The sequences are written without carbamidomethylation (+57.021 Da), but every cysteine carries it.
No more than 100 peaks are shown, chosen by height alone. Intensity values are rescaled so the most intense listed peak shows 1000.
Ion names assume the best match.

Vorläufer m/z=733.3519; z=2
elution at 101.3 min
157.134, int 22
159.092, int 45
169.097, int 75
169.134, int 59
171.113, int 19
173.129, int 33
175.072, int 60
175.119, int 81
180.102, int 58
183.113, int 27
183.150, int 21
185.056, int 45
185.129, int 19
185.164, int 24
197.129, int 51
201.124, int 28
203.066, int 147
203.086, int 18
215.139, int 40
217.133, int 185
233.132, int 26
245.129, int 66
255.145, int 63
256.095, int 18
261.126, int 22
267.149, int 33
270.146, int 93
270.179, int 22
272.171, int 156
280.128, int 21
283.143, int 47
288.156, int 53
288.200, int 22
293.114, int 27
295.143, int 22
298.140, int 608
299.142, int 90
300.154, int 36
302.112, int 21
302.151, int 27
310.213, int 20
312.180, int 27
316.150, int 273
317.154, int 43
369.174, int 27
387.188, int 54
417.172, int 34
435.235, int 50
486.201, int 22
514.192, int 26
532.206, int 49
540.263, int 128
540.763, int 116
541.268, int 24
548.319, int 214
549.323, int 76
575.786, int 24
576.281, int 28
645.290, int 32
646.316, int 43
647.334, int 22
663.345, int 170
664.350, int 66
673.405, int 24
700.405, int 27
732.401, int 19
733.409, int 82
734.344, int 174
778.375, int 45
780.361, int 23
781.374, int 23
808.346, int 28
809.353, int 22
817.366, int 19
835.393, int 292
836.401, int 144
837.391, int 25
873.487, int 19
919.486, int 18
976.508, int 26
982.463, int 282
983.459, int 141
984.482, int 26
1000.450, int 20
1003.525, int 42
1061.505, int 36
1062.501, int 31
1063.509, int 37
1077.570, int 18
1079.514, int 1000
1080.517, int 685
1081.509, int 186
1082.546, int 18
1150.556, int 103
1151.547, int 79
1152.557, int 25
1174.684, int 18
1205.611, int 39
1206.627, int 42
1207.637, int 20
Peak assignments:
  1079.514 y9
  1080.517 y9 isotope
  298.140 b3-H2O
  835.393 y7
  982.463 y8
  316.150 b3
  548.319 y4
  217.133 PF-CO internal
  663.345 y5
  272.171 y2
  203.066 b2
  836.401 y7 isotope
  983.459 y8 isotope
  540.263 y9^2
  540.763 y9^2 isotope
  1150.556 y10
  299.142 b3-H2O isotope
  175.119 y1
  549.323 y4 isotope
  169.097 AP internal
  664.350 y5 isotope
  245.129 PF internal
  255.145 y2-NH3
  175.072 a2
  387.188 b4
  288.156 a3
  435.235 y3
  532.206 PFGDD internal
  185.056 b2-H2O
  778.375 y6
  646.316 y5-NH3
  317.154 b3 isotope
  1063.509 y9-H2O 2nd isotope
  1061.505 y9-H2O
  173.129 SL-CO internal
  645.290 PFGDDL internal
  1062.501 y9-H2O isotope
  201.124 SL internal
  183.113 SL-H2O internal
  302.151 PFG internal
  369.174 b4-H2O
  575.786 y10^2
  541.268 y9^2 2nd isotope
  157.134 LA-CO internal
  185.129 LA internal
Interpretation: DSLAPFGDDLYPR
Conf.: confident
Modified residues: none | Formula: C66H96N16O22 | Monoisotopic mass: 1464.6885 Da | Mass error: +0.5 ppm | Bonds covered: 11 of 12 | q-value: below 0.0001 | Protein: Oxygen-dependent coproporphyrinogen-III oxidase (hemF, Q1LQA7) | Protein positions: 153-165 | Precursor neutral mass: 1464.689 Da | Residues whose order the peaks leave open: D1-S2

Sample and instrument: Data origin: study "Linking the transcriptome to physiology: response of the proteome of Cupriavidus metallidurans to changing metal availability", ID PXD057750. This sample is of Cupriavidus metallidurans CH34 origin. Recorded for this sample: medium: Tris-buffered mineral salt medium with sodium gluconate. Enzymatic digestion was performed using trypsin. MS instrument: Orbitrap Exploris 480 | fragmentation: HCD.